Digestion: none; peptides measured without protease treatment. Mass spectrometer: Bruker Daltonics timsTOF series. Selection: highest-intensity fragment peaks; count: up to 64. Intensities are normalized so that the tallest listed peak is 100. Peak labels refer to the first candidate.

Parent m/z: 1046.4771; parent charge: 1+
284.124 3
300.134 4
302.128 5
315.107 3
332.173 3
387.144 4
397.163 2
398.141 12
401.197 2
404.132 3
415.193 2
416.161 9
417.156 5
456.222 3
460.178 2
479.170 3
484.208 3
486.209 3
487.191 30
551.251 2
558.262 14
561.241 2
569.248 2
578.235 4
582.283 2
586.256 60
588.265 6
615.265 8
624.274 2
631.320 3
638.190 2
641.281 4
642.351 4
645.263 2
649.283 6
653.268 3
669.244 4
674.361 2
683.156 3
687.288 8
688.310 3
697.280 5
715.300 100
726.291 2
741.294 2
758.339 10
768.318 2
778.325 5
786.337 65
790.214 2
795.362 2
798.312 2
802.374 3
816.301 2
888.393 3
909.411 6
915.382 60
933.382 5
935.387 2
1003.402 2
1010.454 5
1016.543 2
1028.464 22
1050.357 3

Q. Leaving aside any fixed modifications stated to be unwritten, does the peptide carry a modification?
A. No, nothing to report.

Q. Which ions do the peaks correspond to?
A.
332.173 → y3 +AEL
631.320 → y6 +AVE
909.411 → y8 +YD
416.161 → b3 +HYD
487.191 → b4 +A
586.256 → b5 +V
715.300 → b6 +E
786.337 → b7 +A
915.382 → b8 +E
697.280 → b6-H2O
768.318 → b7-H2O
558.262 → a5
758.339 → a7
1028.464 → parent-H2O

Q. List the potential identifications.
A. HYDAVEAEL
Conf.: very strong, 99%
Also possible: none

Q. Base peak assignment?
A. The signal at m/z 715.300 is annotated b6: the first 6 residues (HYDAVE), charge 1+.

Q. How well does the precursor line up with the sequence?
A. Since the calculated m/z is 1046.4789, the error works out to -1.7 ppm.

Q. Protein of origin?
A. Protein FAM50A (FAM50A, Q14320), residues 52 to 60 (shared; other genes: 1).

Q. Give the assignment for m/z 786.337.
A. The ion b7 gives the peak at m/z 786.337; it corresponds to the first 7 residues (HYDAVEA), charge 1+.